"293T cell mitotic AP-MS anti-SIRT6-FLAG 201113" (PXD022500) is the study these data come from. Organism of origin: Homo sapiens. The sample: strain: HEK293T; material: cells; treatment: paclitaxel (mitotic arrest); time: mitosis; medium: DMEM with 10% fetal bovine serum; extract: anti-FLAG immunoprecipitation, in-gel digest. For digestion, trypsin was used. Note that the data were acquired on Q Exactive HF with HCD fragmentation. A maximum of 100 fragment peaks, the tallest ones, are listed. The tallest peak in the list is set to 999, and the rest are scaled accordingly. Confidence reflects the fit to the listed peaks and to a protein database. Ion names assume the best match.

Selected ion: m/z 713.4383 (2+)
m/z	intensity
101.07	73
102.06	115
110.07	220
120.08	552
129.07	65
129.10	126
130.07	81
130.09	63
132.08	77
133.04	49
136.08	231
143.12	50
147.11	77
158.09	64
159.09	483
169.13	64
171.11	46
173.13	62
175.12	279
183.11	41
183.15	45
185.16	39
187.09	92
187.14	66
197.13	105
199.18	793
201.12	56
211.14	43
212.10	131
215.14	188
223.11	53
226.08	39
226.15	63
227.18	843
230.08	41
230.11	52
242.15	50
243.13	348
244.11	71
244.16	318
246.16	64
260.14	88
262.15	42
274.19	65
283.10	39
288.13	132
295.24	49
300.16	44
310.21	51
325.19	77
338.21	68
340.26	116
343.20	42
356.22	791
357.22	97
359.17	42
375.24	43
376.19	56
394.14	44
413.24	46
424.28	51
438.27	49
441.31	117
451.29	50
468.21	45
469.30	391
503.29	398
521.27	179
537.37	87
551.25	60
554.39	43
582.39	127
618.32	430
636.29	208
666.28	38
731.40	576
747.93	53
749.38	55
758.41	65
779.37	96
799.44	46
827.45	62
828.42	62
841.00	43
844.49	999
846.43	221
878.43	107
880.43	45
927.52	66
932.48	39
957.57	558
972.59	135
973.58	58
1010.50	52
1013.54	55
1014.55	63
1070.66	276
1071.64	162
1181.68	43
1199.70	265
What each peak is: 175.12: y1 +R; 274.19: y2 +V; 375.24: y3 +T; 503.29: y4 +Q; 618.32: y5 +D; 731.40: y6 +L; 844.49: y7 +L; 957.57: y8 +I; 1070.66: y9 +L; 1199.70: y10 +E; 227.18: b2 +LL; 356.22: b3 +E; 469.30: b4 +L; 582.39: b5 +I; 158.09: y1-NH3; 1181.68: y10-H2O; 338.21: b3-H2O; 451.29: b4-H2O; 199.18: a2; 441.31: a4; 554.39: a5; 173.13: internal TV-CO; 183.11: internal TV-H2O; 201.12: internal TV; 212.10: internal QT-H2O; 215.14: internal LE-CO; 230.11: internal QT; 243.13: internal LE; 340.26: internal LIL; 101.07: Q immonium; 102.06: E immonium
Best match: LLELILLDQTVR 0.99
Formula: C65H116N16O19
Calculated monoisotopic mass: 1424.8603 Da
Error: +1.2 ppm
Share of listed intensity explained: 57%
Bond coverage: 10 of 11
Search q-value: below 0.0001
Protein's organism: Homo sapiens